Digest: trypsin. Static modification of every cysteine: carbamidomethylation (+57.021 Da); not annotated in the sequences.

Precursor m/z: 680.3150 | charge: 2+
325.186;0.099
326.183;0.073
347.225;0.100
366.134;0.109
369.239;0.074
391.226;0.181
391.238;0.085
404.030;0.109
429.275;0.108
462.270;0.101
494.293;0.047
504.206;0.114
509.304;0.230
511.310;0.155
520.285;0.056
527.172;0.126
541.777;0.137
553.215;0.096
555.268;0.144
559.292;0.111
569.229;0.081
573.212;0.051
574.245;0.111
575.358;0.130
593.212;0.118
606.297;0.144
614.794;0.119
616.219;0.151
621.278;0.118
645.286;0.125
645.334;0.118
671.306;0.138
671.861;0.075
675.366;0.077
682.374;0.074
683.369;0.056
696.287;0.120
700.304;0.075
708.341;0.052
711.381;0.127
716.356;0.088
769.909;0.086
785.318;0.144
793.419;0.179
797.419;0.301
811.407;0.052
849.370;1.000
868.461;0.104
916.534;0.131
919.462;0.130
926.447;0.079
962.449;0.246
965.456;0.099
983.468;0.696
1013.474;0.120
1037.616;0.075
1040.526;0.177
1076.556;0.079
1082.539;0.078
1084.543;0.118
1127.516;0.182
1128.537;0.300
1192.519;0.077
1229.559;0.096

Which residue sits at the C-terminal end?
Lysine [K].

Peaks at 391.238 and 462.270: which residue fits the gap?
Peak-to-peak difference 71.032; matches alanine (A), residue mass 71.037.

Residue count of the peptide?
The peptide has 13 residues.

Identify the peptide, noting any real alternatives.
MTSGDASFTAPFK
Posterior probability: 0.99

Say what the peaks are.
y(9) = 983.468 | y(7) = 797.419 | y(11) = 1127.516 | y(11)-H2O^2 = 555.268 | precursor-H2O^2 = 671.306 | y(12)^2 = 614.794 | y(8) = 868.461 | y(4) = 462.270 | y(9)-H2O = 965.456 | y(3) = 391.238

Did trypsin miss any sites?
Missed sites: 0.

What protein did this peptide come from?
Probable protein arginine N-methyltransferase 1.2 (LOC107771977, A0A1S3Y446, Nicotiana tabacum), residues 288 to 300.

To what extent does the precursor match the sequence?
Theoretical m/z = 680.3161, thus error = -1.6 ppm.

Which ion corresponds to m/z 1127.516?
Peak at m/z 1127.516, assigned y(11): the last 11 residues (SGDASFTAPFK), charge 1+.